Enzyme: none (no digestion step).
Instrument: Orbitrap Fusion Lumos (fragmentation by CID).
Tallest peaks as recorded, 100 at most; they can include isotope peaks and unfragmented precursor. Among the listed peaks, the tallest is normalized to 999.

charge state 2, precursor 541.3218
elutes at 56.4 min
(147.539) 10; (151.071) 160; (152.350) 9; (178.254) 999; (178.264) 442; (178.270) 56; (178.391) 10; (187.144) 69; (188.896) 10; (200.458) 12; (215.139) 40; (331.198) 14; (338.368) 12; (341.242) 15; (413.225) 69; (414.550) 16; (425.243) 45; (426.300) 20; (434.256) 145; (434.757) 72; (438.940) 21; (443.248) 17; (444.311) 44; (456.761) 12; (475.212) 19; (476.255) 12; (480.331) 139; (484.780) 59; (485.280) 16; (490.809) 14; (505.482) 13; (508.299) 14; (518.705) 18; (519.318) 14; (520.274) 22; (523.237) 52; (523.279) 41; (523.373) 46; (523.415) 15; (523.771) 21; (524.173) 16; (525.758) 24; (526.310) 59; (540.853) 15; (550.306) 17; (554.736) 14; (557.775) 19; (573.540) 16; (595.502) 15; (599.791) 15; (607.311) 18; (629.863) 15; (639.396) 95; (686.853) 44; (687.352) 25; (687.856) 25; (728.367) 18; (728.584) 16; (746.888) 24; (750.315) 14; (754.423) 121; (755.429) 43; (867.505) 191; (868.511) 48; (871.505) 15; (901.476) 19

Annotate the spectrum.
413.225 y3 +THR, 526.310 y4 +I, 639.396 y5 +I, 754.423 y6 +D, 867.505 y7 +I, 434.256 y7 2+, 215.139 b2 +TI, 443.248 b4 +ID, 508.299 y4-H2O, 425.243 b4-H2O, 187.144 a2, 434.757 y7 2+ 13C, 755.429 y6 13C, 868.511 y7 13C

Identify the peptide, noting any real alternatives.
1. TIIDIITHR - 99%